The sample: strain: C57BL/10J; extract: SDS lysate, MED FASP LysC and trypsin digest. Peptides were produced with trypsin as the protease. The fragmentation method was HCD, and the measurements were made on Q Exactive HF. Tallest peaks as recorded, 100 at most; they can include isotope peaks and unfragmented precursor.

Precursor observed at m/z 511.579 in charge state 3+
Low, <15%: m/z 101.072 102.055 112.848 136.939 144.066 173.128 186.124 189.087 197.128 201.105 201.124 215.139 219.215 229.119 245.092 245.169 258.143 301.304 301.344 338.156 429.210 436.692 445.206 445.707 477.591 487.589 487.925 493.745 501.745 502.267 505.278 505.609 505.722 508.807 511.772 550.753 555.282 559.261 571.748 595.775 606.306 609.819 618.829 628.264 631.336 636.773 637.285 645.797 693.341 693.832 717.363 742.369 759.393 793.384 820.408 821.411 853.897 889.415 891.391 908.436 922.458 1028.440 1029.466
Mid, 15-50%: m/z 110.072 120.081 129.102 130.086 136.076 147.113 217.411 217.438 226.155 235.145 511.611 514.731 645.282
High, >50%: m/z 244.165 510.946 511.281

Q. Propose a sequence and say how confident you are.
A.
* FNHRYGNLDGDPK 99%

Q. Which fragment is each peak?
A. H immonium (110.072); F immonium (120.081); y1-H2O (129.102); y1-NH3 (130.086); Y immonium (136.076); y1 (147.113); y2-H2O (226.155); y2 (244.165); b2-NH3 (245.092); y2 iso1 (245.169); b7-NH3(2+) (436.692); b7(2+) (445.206); b7(2+) iso1 (445.707); b8(2+) (501.745); b9-NH3(2+) (550.753); b4 (555.282); b9(2+) (559.261); b11-NH3(2+) (636.773); b11(2+) (645.282); y12(2+) (693.341); b7 (889.415)

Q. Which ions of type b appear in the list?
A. b4, b7, b8, b9 and b11.

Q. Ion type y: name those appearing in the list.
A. y1, y2 and y12.

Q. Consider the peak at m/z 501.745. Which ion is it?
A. At m/z 501.745 the ion is b8(2+), which denotes the first 8 residues (FNHRYGNL), charge 2+.

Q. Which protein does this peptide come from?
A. Phosphatidylinositol-3-phosphate phosphatase MTMR7 (Mtmr7, Q9Z2C9), residues 381 to 393.